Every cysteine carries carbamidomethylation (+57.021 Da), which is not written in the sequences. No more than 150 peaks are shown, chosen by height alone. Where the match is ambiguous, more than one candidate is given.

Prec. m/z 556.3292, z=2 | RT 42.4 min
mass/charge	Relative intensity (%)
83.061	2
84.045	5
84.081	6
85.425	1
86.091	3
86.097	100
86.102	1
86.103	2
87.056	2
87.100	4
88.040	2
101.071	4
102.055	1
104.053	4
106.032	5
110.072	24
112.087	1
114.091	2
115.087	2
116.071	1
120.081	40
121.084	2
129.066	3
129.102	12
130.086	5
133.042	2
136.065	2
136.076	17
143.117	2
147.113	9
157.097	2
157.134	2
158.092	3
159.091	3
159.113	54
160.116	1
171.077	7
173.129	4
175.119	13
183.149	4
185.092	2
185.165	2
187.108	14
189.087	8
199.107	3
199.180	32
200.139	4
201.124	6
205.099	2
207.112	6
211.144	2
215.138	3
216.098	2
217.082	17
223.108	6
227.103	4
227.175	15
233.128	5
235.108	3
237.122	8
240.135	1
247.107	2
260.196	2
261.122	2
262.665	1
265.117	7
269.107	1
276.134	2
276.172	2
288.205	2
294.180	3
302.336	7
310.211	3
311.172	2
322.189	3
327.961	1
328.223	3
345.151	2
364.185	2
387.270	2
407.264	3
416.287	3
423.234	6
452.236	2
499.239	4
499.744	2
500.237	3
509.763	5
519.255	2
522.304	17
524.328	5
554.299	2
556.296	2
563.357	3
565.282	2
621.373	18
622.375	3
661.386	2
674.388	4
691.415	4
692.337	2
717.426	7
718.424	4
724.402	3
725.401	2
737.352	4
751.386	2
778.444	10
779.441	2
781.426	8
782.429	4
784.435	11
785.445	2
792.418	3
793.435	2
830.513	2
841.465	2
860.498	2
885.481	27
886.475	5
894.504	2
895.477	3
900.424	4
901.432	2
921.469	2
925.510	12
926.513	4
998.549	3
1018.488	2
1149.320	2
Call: LLTYVVTFR
Confidence in the match: near certain
Modified residues: none
Chemical formula: C54H86N12O13
Mass error: +0.1 ppm
Backbone bonds with an ion: 7 of 8
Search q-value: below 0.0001
Observed mass: 1110.644 Da
Order not fixed by the main ion series: none
Peak assignments: {"86.097": "Imm-L/I", "112.087": "Imm-R-NH3", "120.081": "Imm-F", "121.084": "Imm-F 13C", "136.076": "Imm-Y", "158.092": "y(1)-NH3+", "173.129": "int VT-CO", "175.119": "y(1)+", "199.180": "a(2)+", "201.124": "int VT", "215.138": "int LT", "227.175": "b(2)+", "237.122": "int TY-CO", "247.107": "int TY-H2O", "265.117": "int TY", "310.211": "b(3)-H2O+", "322.189": "y(2)+", "328.223": "b(3)+", "364.185": "int TYV", "423.234": "y(3)+", "522.304": "y(4)+", "621.373": "y(5)+", "622.375": "y(5)+ 13C", "784.435": "y(6)+", "785.445": "y(6)+ 13C", "885.481": "y(7)+"}
Likely interfering peptide: SVFSQFGVIK, charge 2, m/z 556.31; its peaks: y(1)+ 147.113, b(2)+ 187.108, y(2)+ 260.196, y(4)+ 416.287, y(5)+ 563.357, y(6)+ 691.415, y(7)+ 778.444, y(8)+ 925.510

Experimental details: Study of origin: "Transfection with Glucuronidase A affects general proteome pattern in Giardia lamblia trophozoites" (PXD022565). Sampled organism(s): Giardia duodenalis assemblage B. Sample details: strain: WBC6; material: trophozoites; genotype: wild type (untransfected); medium: modified TYI-S-33. Enzyme: trypsin. Run on Q Exactive HF, fragmented with HCD.